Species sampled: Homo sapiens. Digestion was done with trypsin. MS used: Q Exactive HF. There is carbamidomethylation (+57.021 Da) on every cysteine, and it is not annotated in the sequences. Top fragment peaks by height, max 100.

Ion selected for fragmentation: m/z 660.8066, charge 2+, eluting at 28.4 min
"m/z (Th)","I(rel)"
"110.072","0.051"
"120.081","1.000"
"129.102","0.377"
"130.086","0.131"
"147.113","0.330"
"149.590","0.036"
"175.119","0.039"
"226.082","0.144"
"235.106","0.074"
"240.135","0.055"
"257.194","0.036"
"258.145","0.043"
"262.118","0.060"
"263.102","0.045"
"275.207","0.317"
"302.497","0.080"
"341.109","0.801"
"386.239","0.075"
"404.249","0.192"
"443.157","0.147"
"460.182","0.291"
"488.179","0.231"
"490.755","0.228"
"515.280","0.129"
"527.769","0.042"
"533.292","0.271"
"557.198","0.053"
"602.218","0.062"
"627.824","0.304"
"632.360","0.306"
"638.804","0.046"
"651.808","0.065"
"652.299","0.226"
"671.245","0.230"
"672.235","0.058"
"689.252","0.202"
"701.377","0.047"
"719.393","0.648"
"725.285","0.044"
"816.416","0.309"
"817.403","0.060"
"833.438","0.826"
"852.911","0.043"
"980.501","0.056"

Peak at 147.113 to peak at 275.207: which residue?
The peaks are 128.094 apart, matching lysine (K) with residue mass 128.095.

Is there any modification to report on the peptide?
The answer is yes: cyclisation to pyroglutamate on the N-terminus.

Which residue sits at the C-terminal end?
Lysine, i.e. K.

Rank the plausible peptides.
(-17.03)-QNDFNSVEEKK
How sure: 99%

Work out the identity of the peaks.
120.081: imm. F
129.102: y1-H2O
130.086: y1-NH3
147.113: y1
226.082: b2
235.106: internal DF-CO
240.135: internal EK-H2O
258.145: internal EK
262.118: internal FN
263.102: internal DF
275.207: y2
341.109: b3
386.239: y3-H2O
404.249: y3
460.182: a4
488.179: b4
490.755: y8++
515.280: y4-H2O
533.292: y4
602.218: b5
632.360: y5
652.299: prec-NH3++
671.245: b6-H2O
689.252: b6
701.377: y6-H2O
719.393: y6
816.416: y7-NH3
833.438: y7
980.501: y8

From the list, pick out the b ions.
b2, b3, b4, b5 and b6.